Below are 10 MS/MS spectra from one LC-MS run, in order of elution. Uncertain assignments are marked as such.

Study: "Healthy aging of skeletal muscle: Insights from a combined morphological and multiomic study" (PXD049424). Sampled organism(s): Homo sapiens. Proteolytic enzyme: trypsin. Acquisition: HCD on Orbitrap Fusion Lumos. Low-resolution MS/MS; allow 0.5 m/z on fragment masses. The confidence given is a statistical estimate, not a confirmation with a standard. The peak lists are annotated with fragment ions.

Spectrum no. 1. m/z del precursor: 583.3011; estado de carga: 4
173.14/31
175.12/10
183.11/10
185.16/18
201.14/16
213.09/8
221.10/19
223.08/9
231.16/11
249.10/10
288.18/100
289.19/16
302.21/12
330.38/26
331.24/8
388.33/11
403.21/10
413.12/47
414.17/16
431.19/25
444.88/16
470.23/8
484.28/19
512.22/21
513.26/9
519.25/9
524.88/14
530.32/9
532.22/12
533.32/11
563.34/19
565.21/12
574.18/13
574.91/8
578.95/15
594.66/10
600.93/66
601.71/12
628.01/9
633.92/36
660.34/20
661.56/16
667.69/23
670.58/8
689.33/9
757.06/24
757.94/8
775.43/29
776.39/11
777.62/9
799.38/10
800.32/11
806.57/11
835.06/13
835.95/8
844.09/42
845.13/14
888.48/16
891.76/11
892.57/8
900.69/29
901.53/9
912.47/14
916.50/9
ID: no confident match

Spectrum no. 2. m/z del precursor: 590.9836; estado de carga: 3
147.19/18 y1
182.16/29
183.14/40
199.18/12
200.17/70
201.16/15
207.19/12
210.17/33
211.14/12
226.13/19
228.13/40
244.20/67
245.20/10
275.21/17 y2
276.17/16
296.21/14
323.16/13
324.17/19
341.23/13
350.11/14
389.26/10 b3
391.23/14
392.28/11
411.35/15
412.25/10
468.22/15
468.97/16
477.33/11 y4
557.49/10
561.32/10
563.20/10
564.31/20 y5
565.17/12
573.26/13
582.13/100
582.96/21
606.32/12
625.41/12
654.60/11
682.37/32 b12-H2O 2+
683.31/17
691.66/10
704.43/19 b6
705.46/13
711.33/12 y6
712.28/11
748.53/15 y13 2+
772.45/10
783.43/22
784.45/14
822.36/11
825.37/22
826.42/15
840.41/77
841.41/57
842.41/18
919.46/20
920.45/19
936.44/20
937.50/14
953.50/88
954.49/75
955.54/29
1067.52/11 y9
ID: FKLDTVLQN(deam)FSSDKK, moderate or FKLDTVLQ(deam)NFSSDKK, very low

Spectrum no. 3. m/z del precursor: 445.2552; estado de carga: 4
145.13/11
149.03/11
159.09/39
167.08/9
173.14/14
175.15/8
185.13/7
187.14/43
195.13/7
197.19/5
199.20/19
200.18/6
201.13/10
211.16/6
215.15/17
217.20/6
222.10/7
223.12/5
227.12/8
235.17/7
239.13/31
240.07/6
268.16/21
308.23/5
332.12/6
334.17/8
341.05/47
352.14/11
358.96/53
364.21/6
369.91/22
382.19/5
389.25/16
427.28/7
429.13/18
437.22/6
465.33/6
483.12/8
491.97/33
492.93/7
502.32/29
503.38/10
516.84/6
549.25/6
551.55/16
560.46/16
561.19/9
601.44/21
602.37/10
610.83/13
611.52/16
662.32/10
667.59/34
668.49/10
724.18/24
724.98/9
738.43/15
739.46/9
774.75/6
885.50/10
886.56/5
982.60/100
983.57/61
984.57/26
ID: none found

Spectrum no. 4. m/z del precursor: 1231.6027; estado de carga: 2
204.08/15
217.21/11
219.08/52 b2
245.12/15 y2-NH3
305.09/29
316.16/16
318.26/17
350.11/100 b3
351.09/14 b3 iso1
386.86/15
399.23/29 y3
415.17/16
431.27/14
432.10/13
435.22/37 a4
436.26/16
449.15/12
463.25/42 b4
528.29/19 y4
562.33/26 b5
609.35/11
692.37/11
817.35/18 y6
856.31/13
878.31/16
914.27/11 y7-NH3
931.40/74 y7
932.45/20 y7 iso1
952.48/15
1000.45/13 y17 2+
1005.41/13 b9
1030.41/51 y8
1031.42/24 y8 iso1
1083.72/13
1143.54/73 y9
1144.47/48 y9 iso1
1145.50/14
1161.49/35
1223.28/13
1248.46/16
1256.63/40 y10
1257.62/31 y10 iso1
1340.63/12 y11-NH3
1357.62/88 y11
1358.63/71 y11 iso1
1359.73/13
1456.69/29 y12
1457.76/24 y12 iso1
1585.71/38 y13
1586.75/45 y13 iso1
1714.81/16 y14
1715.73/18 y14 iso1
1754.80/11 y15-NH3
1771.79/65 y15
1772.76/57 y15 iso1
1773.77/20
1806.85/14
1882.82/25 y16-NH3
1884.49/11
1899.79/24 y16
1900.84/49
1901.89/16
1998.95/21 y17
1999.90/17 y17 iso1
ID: FAMIVQGEEVTLLVNC(cam)EEHSR selected as M+1, very high
Backbone bonds with an ion: 16 of 20
Order not fixed by the main ion series: F1-A2, C16-E17, H19-R21

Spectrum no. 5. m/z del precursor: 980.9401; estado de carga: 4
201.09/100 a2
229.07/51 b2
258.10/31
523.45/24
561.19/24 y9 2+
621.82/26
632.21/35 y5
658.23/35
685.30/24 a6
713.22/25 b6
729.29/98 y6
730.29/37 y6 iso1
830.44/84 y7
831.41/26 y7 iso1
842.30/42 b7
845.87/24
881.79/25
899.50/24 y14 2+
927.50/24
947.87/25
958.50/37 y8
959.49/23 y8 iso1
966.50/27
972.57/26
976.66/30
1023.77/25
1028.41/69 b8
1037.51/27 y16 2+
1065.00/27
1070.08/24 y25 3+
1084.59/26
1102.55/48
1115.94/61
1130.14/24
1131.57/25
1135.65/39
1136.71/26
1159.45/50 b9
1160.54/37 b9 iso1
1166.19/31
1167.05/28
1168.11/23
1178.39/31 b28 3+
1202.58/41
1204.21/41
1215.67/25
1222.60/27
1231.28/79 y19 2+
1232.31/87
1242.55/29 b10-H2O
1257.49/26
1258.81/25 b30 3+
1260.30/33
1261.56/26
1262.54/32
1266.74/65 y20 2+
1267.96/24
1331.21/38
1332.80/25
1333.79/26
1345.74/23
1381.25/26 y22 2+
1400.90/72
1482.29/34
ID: DLSEMHEWMTQAEEEYLERDFEYKTPDELQK selected as M+1, high
Backbone bonds with an ion: 16 of 30
Order not fixed by the main ion series: D1-L2, S3-H6, T10-Q11, Y16-L17, E18-E22, D27-E28, L29-Q30

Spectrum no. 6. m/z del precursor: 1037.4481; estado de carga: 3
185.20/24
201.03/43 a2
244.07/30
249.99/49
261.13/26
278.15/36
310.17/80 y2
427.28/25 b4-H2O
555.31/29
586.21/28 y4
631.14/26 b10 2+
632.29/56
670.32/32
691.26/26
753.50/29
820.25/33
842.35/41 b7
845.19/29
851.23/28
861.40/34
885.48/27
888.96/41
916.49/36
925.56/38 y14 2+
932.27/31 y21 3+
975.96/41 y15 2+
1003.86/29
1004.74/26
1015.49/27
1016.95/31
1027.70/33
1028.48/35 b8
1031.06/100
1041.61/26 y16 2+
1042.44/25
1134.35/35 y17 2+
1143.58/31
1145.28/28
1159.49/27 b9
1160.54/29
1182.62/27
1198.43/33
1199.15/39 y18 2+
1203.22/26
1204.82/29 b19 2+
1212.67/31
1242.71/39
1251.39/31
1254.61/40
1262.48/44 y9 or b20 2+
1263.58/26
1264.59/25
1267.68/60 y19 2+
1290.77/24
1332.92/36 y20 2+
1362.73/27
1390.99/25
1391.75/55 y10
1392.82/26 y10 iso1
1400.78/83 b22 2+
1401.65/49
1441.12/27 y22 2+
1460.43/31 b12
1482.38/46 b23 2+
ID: DLSEMHEWMTQ(deam)AEEEYLERDFEYK selected as M+1, high
Backbone bonds with an ion: 15 of 23
Order not fixed by the main ion series: D1-L2, Q11-A12, E15-R19, F21-E22

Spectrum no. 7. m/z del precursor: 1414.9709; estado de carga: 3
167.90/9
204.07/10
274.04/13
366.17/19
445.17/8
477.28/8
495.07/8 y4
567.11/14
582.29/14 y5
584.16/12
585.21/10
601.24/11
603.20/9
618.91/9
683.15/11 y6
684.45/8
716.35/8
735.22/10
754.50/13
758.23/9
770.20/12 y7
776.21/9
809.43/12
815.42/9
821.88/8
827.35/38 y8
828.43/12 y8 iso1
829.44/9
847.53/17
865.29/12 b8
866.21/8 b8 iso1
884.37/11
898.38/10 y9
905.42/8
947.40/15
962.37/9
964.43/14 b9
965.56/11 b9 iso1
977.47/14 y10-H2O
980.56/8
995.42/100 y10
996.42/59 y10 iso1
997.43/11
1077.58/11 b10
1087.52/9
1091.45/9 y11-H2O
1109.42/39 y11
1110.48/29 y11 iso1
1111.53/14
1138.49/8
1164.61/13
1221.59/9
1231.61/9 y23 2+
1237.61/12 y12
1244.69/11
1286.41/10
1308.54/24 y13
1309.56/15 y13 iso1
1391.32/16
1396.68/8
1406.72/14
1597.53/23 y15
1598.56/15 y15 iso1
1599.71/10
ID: MTFIDSVAVIQM(ox)NNLSTEDSGDFIC(cam)EAQNPAGSTSC(cam)STK selected as M+1, high
Backbone bonds with an ion: 15 of 38
Order not fixed by the main ion series: M1-A8, Q11-S16, T17-I24, C25-E26, C36-K39

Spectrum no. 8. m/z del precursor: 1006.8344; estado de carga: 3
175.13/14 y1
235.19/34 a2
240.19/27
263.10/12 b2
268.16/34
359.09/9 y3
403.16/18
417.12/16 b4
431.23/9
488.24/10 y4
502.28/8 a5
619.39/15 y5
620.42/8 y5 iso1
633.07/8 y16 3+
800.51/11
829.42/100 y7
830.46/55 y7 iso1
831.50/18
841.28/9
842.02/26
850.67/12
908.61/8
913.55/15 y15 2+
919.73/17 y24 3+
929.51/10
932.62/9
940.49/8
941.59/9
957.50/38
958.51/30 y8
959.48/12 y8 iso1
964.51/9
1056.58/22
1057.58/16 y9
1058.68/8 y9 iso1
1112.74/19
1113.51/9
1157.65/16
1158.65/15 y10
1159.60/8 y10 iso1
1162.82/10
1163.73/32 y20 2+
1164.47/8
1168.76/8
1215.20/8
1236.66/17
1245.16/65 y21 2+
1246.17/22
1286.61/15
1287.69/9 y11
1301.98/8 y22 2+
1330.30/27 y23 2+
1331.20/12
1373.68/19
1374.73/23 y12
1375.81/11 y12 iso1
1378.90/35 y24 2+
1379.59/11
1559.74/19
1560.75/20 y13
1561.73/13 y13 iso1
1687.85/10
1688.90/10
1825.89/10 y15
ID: DFPGIYTTINAHQWSETVQ(deam)PIMEALR, low or DFPGIYTTINAHQ(deam)WSETVQPIMEALR, very low or DFPGIYTTIN(deam)AHQWSETVQPIMEALR, very low

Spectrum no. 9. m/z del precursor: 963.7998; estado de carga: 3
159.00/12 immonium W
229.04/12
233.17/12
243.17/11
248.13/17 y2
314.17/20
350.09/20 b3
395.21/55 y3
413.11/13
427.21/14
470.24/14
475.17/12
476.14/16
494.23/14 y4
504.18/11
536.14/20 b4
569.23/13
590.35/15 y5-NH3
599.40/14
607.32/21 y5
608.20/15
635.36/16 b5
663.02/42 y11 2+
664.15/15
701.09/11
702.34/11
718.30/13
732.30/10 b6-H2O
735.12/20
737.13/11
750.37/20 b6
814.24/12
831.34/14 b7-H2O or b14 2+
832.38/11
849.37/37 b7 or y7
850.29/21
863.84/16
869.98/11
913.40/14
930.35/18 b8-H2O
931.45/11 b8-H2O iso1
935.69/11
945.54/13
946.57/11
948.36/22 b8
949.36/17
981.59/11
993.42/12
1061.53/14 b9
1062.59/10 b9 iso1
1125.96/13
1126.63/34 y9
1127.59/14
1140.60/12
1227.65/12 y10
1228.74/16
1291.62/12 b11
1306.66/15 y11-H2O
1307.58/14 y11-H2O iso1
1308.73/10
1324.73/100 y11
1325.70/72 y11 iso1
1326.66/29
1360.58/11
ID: YGEWVDVVIDDC(cam)LPTYNNQLVFTK selected as M+1, very high
Backbone bonds with an ion: 14 of 23
Order not fixed by the main ion series: Y1-E3, C12-L13, Y16-Q19, T23-K24

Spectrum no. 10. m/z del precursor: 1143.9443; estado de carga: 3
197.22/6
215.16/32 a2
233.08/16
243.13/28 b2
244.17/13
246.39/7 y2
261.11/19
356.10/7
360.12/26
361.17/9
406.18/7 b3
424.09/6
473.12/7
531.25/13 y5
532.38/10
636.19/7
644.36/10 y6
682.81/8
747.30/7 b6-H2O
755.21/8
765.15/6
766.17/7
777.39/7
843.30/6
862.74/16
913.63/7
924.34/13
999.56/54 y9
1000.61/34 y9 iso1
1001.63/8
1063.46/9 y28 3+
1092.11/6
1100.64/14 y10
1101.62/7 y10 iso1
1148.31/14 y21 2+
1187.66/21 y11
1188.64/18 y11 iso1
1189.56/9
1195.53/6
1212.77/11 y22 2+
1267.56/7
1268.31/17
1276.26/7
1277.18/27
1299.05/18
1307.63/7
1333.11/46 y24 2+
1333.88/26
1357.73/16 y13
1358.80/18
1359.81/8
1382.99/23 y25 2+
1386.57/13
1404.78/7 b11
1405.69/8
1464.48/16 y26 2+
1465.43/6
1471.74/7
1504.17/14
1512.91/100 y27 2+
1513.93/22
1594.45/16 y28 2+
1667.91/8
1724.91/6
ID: EIYPYVIQELRPTLN(deam)ELGISTPEELGLDKV, moderate